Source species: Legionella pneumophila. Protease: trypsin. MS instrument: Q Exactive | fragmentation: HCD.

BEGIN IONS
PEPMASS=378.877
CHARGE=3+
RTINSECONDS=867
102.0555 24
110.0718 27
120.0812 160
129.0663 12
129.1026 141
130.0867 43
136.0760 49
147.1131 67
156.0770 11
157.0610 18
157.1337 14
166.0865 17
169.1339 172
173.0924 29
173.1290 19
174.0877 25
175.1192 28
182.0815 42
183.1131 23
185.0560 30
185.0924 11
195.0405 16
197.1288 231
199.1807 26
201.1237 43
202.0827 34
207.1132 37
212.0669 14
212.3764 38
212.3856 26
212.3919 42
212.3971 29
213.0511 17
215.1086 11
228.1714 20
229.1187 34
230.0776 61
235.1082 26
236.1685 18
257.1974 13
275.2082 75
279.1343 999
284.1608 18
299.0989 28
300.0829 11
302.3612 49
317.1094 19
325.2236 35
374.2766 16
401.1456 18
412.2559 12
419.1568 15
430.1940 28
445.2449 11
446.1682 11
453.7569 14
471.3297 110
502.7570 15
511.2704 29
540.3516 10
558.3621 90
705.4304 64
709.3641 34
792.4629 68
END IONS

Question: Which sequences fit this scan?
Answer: IDNSFSPVKK
Assignment confidence: 0.99

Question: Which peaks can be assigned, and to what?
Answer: 120.0812 -> immonium F, 129.1026 -> y(1)-H2O, 130.0867 -> y(1)-NH3, 147.1131 -> y(1), 201.1237 -> a(2), 229.1187 -> b(2), 236.1685 -> y(4)^2+, 257.1974 -> y(2)-H2O, 275.2082 -> y(2), 284.1608 -> internal SPV, 299.0989 -> internal DNS-H2O, 317.1094 -> internal DNS, 325.2236 -> internal PVK, 374.2766 -> y(3), 412.2559 -> internal SPVK, 430.1940 -> b(4), 445.2449 -> y(8)-NH3^2+, 453.7569 -> y(8)^2+, 471.3297 -> y(4), 502.7570 -> y(9)-NH3^2+, 511.2704 -> y(9)^2+, 540.3516 -> y(5)-H2O, 558.3621 -> y(5), 705.4304 -> y(6), 792.4629 -> y(7)

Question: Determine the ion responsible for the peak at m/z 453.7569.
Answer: That's y(8)^2+ at m/z 453.7569, in other words the last 8 residues (NSFSPVKK), charge 2+.

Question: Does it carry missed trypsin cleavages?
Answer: 1 left uncut: after K9.

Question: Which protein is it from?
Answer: DNA-directed RNA polymerase subunit alpha (rpoA, Q5ZYL8), residues 175 to 184.

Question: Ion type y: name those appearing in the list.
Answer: y1, y2, y3, y4, y5, y6, y7, y8 and y9.